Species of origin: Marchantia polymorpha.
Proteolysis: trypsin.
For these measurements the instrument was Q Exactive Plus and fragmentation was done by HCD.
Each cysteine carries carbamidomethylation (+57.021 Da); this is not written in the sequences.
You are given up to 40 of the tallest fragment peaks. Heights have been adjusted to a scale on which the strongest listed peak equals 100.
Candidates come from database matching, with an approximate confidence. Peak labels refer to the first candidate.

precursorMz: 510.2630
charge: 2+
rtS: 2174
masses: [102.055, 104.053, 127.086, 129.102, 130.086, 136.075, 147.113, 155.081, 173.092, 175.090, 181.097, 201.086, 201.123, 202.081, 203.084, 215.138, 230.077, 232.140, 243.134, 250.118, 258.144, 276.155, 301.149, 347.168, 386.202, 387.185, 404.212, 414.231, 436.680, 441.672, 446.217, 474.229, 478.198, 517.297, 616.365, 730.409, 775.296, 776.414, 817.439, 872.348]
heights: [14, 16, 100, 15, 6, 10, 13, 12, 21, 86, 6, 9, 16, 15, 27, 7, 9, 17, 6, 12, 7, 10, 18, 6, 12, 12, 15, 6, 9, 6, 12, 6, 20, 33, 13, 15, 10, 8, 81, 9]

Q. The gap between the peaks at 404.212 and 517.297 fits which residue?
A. Observed difference: 113.085. Matching residue: leucine or isoleucine (L/I). Residue mass: 113.084.

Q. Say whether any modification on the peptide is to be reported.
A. The answer is no.

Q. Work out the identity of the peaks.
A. {"102.06": "imm E", "104.05": "imm M", "129.10": "y(1)-H2O", "130.09": "y(1)-NH3", "147.11": "y(1)", "175.09": "a(2)", "202.08": "internal SN", "203.08": "b(2)", "258.14": "y(2)-H2O", "276.16": "y(2)", "301.15": "internal SNV", "386.20": "y(3)-H2O", "387.19": "y(3)-NH3", "404.21": "y(3)", "414.23": "internal SNVL", "517.30": "y(4)", "616.37": "y(5)", "730.41": "y(6)", "817.44": "y(7)"}

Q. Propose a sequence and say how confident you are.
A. AMSNVLQEK
Confidence: 99%

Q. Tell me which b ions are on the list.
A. b2.

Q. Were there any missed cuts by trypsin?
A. Missed sites: 0.

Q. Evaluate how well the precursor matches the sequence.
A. The deviation from the calculated m/z of 510.2631 is -0.3 ppm.

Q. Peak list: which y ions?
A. y1, y2, y3, y4, y5, y6 and y7.